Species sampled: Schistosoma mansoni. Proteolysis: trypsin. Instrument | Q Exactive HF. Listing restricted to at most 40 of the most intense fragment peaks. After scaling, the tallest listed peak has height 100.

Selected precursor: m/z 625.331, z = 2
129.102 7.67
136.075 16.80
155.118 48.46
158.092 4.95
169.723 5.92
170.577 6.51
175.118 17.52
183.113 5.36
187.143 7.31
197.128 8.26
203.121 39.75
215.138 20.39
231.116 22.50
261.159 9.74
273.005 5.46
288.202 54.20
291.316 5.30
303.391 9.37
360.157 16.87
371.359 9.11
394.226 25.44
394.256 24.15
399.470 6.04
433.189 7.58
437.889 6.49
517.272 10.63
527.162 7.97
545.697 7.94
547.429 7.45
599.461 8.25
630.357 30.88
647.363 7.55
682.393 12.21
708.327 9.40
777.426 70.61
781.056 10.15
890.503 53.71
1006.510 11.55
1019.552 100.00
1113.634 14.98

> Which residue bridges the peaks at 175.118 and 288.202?
The gap equals 113.084 and corresponds to leucine or isoleucine (L/I), which has a residue mass of 113.084.

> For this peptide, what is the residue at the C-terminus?
The residue is arginine (R).

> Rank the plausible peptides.
VMELFINDLR
Estimated confidence: 99%

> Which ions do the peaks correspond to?
1019.552 (y8); 777.426 (y6); 288.202 (y2); 890.503 (y7); 203.121 (a2); 630.357 (y5); 231.116 (b2); 175.118 (y1); 360.157 (b3); 517.272 (y4); 261.159 (int. LF); 158.092 (y1-NH3)